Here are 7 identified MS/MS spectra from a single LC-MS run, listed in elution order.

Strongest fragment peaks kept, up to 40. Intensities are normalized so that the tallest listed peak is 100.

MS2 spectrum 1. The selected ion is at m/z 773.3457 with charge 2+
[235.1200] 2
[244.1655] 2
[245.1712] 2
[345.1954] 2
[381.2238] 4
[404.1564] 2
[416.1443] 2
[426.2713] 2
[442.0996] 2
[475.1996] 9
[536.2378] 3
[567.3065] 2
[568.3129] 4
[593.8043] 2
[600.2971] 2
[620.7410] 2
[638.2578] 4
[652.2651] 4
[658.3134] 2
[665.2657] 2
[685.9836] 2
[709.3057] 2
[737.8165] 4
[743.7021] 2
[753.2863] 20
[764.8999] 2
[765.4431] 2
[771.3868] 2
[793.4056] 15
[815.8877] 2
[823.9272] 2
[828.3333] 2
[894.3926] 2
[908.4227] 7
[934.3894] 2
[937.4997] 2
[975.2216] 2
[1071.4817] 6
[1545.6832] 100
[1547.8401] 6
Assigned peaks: 244.1655 -> y2 +PK | 381.2238 -> y3 +H | 567.3065 -> y4 +W | 793.4056 -> y6 +PE | 908.4227 -> y7 +D | 1071.4817 -> y8 +Y | 536.2378 -> y8^2+ | 600.2971 -> y9^2+ +K | 737.8165 -> y11^2+ +C(cam)D | 475.1996 -> b4 | 638.2578 -> b5 +Y | 753.2863 -> b6 +D | 1545.6832 -> prec | 404.1564 -> internal C(cam)DK
Putative IDs:
  AC(cam)DKYDPEWHPK [confident]
Chemical formula: C69H96N18O21S
Bonds covered: 8 of 11
Stretches of unproven order: C2-D3, P7-E8, P11-K12

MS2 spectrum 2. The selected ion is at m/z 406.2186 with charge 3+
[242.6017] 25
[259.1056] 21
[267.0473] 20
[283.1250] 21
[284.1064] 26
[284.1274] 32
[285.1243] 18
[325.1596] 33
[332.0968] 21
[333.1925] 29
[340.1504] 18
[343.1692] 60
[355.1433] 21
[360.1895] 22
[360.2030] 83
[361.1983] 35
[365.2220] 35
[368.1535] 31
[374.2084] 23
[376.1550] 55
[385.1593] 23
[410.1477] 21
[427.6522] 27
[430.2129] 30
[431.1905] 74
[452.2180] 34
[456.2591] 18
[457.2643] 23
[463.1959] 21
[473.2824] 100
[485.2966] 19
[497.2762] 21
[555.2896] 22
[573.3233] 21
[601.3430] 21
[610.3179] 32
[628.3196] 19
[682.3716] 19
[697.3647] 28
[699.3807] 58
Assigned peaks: 360.2030 -> y4 | 473.2824 -> y5 +L | 601.3430 -> y6 +Q | 343.1692 -> y4-17 | 456.2591 -> y5-17 | 452.2180 -> b5-17 | 431.1905 -> internal PGEF
Putative IDs:
  GKPGEFQLAGGR [fairly confident]
Chemical formula: C53H85N17O16
Bonds covered: 3 of 11
Stretches of unproven order: G1-F6, A9-R12

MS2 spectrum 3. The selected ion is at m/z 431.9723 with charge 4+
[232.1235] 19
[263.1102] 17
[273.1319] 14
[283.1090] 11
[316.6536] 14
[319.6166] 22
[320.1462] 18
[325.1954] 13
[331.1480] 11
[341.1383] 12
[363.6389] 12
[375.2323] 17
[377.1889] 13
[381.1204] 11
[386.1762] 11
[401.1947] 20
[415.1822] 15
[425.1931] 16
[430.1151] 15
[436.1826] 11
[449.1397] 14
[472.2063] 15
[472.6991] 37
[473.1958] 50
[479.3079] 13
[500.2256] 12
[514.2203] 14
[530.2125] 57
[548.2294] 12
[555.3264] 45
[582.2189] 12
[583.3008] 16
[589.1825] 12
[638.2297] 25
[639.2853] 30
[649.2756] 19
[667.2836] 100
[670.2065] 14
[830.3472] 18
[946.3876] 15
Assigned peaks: 555.3264 -> y5 | 667.2836 -> b5 | 830.3472 -> b6 +Y | 472.6991 -> b7^2+ +N | 649.2756 -> b5-18 | 639.2853 -> a5
Putative IDs:
  DREEHYNLISALHK [fairly confident]
Chemical formula: C75H117N23O24
Bonds covered: 4 of 13
Stretches of unproven order: D1-H5, S10-K14

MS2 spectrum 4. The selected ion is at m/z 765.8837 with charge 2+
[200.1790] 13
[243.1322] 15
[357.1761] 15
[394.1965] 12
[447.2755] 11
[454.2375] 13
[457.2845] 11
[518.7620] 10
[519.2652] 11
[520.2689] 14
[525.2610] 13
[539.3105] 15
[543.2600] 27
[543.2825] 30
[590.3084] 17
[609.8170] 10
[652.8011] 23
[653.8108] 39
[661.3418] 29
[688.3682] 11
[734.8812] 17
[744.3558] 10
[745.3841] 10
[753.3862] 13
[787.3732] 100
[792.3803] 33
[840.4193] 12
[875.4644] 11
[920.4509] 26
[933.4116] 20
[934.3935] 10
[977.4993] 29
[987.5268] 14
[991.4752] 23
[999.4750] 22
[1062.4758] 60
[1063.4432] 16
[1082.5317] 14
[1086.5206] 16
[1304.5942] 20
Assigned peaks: 787.3732 -> y6 | 394.1965 -> y6^2+ | 934.3935 -> y7 +M(ox) | 1062.4758 -> y9 +GA | 1304.5942 -> y11 +LE | 652.8011 -> y11^2+
Putative IDs:
  LILEGAM(ox)PWDVDR [fairly confident]
Chemical formula: C68H107N17O21S
Bonds covered: 4 of 12
Stretches of unproven order: L3-E4, G5-A6, P8-R13

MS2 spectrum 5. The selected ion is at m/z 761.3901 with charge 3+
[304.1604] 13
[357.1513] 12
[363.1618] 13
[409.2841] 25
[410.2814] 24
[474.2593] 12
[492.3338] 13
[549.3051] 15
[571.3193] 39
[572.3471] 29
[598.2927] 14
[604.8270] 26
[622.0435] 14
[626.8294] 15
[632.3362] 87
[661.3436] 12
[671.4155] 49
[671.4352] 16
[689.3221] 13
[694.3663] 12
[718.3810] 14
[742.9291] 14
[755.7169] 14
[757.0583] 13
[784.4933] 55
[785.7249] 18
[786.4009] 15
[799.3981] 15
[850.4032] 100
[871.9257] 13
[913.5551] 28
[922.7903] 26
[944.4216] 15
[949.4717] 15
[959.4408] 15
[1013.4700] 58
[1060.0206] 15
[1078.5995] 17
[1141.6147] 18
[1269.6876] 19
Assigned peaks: 304.1604 -> y2 +ER | 474.2593 -> y4 +AV | 632.3362 -> y6 +GT | 850.4032 -> y8 +AM(ox) | 1013.4700 -> y9 +Y | 409.2841 -> b4 | 572.3471 -> b5 +Y | 671.4155 -> b6 +V | 784.4933 -> b7 +I | 913.5551 -> b8 +E | 1141.6147 -> b10 +NN | 1269.6876 -> b11 +Q | 949.4717 -> y9-64 | 755.7169 -> prec-17^3+ | 357.1513 -> internal NNQ
Putative IDs:
  LPVVYVIENNQYAM(ox)GTAVER [confident]
Chemical formula: C101H160N26O32S
Bonds covered: 11 of 19
Stretches of unproven order: L1-V4, A13-M14, G15-T16, A17-V18, E19-R20

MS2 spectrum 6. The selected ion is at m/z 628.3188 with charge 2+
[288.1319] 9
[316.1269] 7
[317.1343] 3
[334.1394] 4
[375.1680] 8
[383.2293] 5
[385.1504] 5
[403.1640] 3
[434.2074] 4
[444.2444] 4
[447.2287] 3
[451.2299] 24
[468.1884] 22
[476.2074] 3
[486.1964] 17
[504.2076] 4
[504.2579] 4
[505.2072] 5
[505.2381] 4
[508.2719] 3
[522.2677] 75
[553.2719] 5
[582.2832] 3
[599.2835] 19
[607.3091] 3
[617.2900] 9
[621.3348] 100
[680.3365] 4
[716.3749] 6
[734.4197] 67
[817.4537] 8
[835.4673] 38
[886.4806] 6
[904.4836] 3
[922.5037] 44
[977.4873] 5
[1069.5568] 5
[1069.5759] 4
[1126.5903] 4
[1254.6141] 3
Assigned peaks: 451.2299 -> y3 +FER | 522.2677 -> y4 +A | 621.3348 -> y5 +V | 734.4197 -> y6 +L | 835.4673 -> y7 +T | 922.5037 -> y8 +S | 1069.5759 -> y9 +F | 1126.5903 -> y10 +G | 334.1394 -> b3 +EGF | 434.2074 -> y3-17 | 504.2579 -> y4-18 | 505.2381 -> y4-17 | 817.4537 -> y7-18 | 904.4836 -> y8-18 | 316.1269 -> b3-18 | 403.1640 -> b4-18 | 504.2076 -> b5-18 | 617.2900 -> b6-18
Putative IDs:
  EGFSTLVAFER [confident]
Chemical formula: C57H86N14O18
Bonds covered: 8 of 10
Stretches of unproven order: F9-R11

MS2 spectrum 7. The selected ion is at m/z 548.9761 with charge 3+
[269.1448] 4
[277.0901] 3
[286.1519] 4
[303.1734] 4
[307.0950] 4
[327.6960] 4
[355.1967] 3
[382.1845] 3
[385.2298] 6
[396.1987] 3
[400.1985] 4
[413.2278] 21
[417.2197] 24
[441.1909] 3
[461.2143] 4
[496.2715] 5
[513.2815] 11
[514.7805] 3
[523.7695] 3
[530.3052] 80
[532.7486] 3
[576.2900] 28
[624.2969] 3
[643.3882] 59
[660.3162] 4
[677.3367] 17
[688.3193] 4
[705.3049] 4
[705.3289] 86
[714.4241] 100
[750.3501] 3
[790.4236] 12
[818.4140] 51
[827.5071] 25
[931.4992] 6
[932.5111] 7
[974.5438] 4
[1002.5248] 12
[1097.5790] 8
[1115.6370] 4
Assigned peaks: 303.1734 -> y2 +QR | 417.2197 -> y3 +N | 530.3052 -> y4 +I | 643.3882 -> y5 +L | 714.4241 -> y6 +A | 827.5071 -> y7 +L | 413.2278 -> b4 | 576.2900 -> b5 +Y | 705.3289 -> b6 +E | 818.4140 -> b7 +L | 931.4992 -> b8 +L | 1002.5248 -> b9 +A | 286.1519 -> y2-17 | 400.1985 -> y3-17 | 513.2815 -> y4-17 | 396.1987 -> b4-17 | 385.2298 -> a4 | 677.3367 -> a6 | 790.4236 -> a7 | 974.5438 -> a9
Putative IDs:
  RANAYELLALINQR [confident]
Chemical formula: C72H121N23O21
Bonds covered: 9 of 13
Stretches of unproven order: R1-A4, Q13-R14

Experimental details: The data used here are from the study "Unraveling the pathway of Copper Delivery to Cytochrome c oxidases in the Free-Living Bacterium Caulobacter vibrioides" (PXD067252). The analysed material came from Caulobacter vibrioides NA1000. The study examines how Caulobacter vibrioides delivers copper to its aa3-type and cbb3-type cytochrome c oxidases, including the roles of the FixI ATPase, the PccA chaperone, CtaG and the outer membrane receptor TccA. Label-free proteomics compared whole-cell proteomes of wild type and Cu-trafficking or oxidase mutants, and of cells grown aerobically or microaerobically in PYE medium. Recorded for this sample: strain: NA1000; material: whole cells. The digestion used trypsin. Instrument used: timsTOF Pro.